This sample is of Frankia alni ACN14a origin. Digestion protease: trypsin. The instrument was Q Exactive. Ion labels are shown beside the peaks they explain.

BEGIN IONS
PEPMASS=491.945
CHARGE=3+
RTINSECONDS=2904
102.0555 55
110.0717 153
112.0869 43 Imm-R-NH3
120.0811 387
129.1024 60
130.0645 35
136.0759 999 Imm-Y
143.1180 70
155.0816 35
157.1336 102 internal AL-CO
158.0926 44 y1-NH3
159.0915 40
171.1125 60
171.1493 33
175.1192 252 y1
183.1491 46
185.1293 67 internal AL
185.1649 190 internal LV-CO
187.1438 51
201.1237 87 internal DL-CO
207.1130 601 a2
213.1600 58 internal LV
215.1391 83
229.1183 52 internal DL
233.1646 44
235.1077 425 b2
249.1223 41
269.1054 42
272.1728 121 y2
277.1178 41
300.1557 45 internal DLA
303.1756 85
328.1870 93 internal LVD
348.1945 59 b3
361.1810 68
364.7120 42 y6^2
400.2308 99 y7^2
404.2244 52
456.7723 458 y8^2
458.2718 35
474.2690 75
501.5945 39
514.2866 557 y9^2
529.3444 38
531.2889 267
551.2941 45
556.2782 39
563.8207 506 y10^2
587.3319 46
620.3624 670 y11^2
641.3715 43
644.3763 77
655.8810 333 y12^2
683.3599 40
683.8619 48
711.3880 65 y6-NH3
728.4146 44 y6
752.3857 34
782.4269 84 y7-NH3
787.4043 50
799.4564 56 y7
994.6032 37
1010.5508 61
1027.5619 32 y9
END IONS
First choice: YALVDLANSVRPR
Match confidence: confident
Other candidates: none close
Modified residues: none
Theoretical neutral mass: 1472.8100 Da
Intensity explained: 72%
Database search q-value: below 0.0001
Source protein: non-specific serine/threonine protein kinase (FRAAL3895, Q0RIX7)
Protein's organism: Frankia alni
Precursor neutral mass: 1472.813 Da
Order not shown by the fragments: N8-R11
Another precursor seems to contribute: VAGQEAFEIGLADR [z=3] - b2 171.1125, y3 361.1810, y4 474.2690, y5 531.2889, y6 644.3763